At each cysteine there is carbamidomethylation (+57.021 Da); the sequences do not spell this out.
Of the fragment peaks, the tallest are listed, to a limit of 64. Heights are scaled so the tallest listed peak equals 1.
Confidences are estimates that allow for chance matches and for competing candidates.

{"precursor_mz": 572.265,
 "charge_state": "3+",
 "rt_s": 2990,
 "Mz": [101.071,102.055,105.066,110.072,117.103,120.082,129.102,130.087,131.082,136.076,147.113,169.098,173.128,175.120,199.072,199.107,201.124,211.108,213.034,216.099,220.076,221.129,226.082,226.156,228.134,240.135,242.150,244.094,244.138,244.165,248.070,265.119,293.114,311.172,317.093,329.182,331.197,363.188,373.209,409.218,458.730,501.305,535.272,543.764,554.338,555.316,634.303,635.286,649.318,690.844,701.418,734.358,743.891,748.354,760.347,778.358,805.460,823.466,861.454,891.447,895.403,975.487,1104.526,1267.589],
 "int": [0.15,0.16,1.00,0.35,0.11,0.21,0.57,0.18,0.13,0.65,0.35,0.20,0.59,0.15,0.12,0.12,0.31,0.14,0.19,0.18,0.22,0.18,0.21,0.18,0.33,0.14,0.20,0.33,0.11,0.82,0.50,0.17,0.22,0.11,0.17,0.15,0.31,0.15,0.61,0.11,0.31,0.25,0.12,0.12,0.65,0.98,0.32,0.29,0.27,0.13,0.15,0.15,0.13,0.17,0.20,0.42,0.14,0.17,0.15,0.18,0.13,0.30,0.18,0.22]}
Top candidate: SCSIYENCSIKPEK
Confidence in the match: high, 98%
Mods: only the fixed ones
Molecular formula: C71H115N19O26S2
Calculated mass: 1713.7702 Da
Bond coverage: 10 of 13
Order not shown by the fragments: S1-C2, S9-I10, P12-E13
Fragment matches:
136.076	imm Y
373.209	y3
129.102	y1-H2O
248.070	b2
147.113	y1
634.303	y10²⁺
975.487	y8
501.305	y4
1267.589	y10
220.076	a2
242.150	y4-H2O²⁺
130.087	y1-NH3
1104.526	y9
317.093	b3-H2O
102.055	imm E
701.418	y6
734.358	y12²⁺
861.454	y7
690.844	y11²⁺
543.764	y9-H2O²⁺
Likely also present: VQKPTPATLENTATDK, 3+, precursor 571.97. Ions: b2 228.134, y3 363.188, y5 535.272, y6 649.318, y7 778.358, b8 823.466, y8 891.447

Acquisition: Digestion: trypsin. Note that fragmentation was by HCD.